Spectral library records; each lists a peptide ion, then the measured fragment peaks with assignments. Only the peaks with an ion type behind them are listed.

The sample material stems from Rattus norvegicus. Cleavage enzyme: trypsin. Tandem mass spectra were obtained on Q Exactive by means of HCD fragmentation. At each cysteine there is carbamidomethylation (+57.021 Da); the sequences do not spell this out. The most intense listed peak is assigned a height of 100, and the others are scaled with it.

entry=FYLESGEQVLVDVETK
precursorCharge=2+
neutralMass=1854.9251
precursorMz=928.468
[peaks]
> 1545.787[21] "y14"
> 1432.701[41] "y13"
> 1303.663[54] "y12"
> 1216.646[29] "y11"
> 1030.561[17] "y9"
> 902.512[21] "y8"
> 803.446[44] "y7"
> 690.364[27] "y6"
> 591.302[53] "y5"
> 476.274[21] "y4"
> 424.224[22] "b3"
> 359.193[14] "y3-H2O"
> 330.167[11] "LES internal"
> 311.138[83] "b2"
> 283.144[100] "a2"
> 277.156[11] "YL internal"
> 248.161[22] "y2"
> 243.134[20] "LE internal"
> 215.139[14] "LE-CO internal"
> 147.113[21] "y1"
Confidence in the match: high

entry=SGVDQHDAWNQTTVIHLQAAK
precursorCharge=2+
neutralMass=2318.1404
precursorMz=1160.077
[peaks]
> 1789.817[19] "b16"
> 1696.874[47] "y15 M+1"
> 1695.869[41] "y15"
> 1652.740[51] "b15"
> 1581.827[46] "y14 M+1"
> 1580.827[43] "y14"
> 1539.661[25] "b14"
> 1509.803[48] "y13"
> 1323.748[74] "y12"
> 1238.522[27] "b11"
> 1209.685[17] "y11"
> 1110.458[31] "b10"
> 1081.639[25] "y10"
> 996.412[48] "b9"
> 980.581[19] "y9"
> 810.337[67] "b8"
> 780.466[62] "y7"
> 739.296[100] "b7"
> 667.390[76] "y6"
> 624.272[54] "b6"
> 530.327[54] "y5"
> 417.246[46] "y4"
> 289.187[20] "y3"
Confidence in the match: high

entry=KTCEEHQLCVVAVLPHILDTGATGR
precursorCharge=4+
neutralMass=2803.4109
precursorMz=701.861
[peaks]
> 1250.670[18] "y12"
> 1137.599[99] "y11"
> 1040.546[20] "y10"
> 903.487[64] "y9"
> 790.404[100] "y8"
> 785.318[35] "b6"
> 777.870[19] "b13 2+"
> 728.340[25] "b12 2+"
> 677.319[48] "y7"
> 643.282[23] "b10 2+"
> 593.753[15] "b9 2+"
> 569.303[42] "y11 2+"
> 562.294[43] "y6"
> 457.195[32] "b7 2+"
> 348.202[13] "LPH internal"
> 270.180[20] "VVA internal"
> 260.107[17] "CV internal"
> 242.150[27] "QL internal"
> 235.120[40] "PH internal"
> 213.160[18] "VL internal"
> 207.125[22] "PH-CO internal"
> 185.165[22] "VL-CO internal"
> 175.119[25] "y1"
> 171.113[15] "VA internal"
Confidence in the match: high

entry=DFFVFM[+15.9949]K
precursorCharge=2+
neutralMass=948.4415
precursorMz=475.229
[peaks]
> 687.352[14] "y5"
> 623.355[19] "y5-CH4SO"
> 540.285[11] "y4"
> 441.217[21] "y3"
> 410.171[2] "b3"
> 394.213[3] "FFV internal"
> 377.219[10] "y3-CH4SO"
> 295.147[3] "FF internal"
> 295.111[5] "FM[+15.9949] internal"
> 294.148[17] "y2"
> 263.102[12] "b2"
> 247.144[8] "FV internal"
> 245.092[2] "b2-H2O"
> 235.108[100] "a2"
> 230.151[9] "y2-CH4SO"
> 219.149[11] "FV-CO internal"
> 147.113[11] "y1"
Confidence in the match: high

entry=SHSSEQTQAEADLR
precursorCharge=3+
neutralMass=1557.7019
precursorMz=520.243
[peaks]
> 785.378[16] "y7-NH3"
> 674.348[60] "y6"
> 656.257[14] "b6"
> 603.307[43] "y5"
> 528.204[28] "b5"
> 474.265[19] "y4"
> 288.203[100] "y2"
> 225.098[42] "b2"
> 175.119[32] "y1"
Confidence in the match: high